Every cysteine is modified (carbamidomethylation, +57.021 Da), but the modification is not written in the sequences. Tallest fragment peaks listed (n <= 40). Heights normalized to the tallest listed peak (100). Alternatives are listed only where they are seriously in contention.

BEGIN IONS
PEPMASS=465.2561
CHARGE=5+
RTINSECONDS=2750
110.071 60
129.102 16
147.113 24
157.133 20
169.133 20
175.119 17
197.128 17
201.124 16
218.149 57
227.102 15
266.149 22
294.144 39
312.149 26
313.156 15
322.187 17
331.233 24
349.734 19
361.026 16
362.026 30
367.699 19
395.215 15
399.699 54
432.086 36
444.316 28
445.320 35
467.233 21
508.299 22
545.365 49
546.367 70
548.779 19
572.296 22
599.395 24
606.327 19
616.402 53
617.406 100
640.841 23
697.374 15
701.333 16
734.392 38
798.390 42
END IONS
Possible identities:
1. IAIHLNDTHPVLSIPELM[Oxidation]HR (fairly high)
PTMs: oxidation on M18
Formula: C103H168N30O29S
Calculated mass: 2321.2314 Da
Precursor error: +5.5 ppm
Share of listed intensity explained: 32%
Backbone bonds with an ion: 5 of 19
Neutral mass: 2321.244 Da
Ion assignments: [(175.12, "y1 +R"), (572.30, "y4 +LM[Oxidation]H"), (701.33, "y5 +E"), (798.39, "y6 +P"), (399.70, "y6²⁺"), (606.33, "b11²⁺"), (395.22, "y3-CH4SO"), (508.30, "y4-CH4SO"), (734.39, "y6-CH4SO"), (367.70, "y6-CH4SO²⁺"), (697.37, "b13-H2O²⁺"), (157.13, "a2"), (322.19, "int. AIH"), (110.07, "Imm-H")]

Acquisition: Digestion of the proteins employed trypsin. Mass spectrometer Q Exactive, fragmentation HCD.